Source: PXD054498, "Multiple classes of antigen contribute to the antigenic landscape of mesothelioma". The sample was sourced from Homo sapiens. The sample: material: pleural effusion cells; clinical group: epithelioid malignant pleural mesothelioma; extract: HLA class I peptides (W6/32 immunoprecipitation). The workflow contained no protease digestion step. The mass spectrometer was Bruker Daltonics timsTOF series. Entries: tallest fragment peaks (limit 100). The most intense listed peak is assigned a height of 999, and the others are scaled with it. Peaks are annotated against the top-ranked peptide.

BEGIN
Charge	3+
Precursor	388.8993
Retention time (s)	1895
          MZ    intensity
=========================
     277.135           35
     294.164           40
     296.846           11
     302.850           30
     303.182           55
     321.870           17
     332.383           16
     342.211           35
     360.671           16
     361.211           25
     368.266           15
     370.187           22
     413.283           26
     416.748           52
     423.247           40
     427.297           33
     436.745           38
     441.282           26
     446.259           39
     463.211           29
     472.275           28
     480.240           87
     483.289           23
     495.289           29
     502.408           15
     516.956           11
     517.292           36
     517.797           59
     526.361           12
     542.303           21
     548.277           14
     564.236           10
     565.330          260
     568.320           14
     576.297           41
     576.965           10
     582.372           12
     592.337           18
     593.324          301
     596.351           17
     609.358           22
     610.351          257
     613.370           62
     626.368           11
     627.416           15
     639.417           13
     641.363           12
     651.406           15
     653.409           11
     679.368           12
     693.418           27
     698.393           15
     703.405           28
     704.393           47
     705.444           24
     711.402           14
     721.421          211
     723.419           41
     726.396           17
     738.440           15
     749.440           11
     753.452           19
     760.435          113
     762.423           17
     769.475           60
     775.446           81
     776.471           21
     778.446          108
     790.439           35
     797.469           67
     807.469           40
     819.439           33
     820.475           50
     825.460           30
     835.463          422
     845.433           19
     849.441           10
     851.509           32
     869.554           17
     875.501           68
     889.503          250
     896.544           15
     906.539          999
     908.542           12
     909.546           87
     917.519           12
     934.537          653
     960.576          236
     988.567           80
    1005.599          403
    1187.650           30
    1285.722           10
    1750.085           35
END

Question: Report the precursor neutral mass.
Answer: 1163.676 Da, obtained as 3 × (m/z − 1.00728).

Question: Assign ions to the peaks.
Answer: b2 +HR = 294.164 | b3 +W = 480.240 | b4 +L = 593.324 | b5 +K = 721.421 | b5²⁺ = 361.211 | b6 +G = 778.446 | b7 +G = 835.463 | b8 +V = 934.537 | b9²⁺ +V = 517.292 | b2-NH3 = 277.135 | b3-NH3 = 463.211 | b4-NH3 = 576.297 | b5-H2O = 703.405 | b5-NH3 = 704.393 | b6-H2O = 760.435 | b8-NH3 = 917.519 | a4 = 565.330 | a5 = 693.418 | a7 = 807.469 | a8 = 906.539 | internal-KGGV = 342.211

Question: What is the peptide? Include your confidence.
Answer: HRWLKGGVVL
Match confidence: confident

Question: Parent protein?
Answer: Basigin (BSG, P35613), residues 169 to 178.

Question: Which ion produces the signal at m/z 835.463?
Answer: The signal at m/z 835.463 is annotated b7: the first 7 residues (HRWLKGG), charge 1+.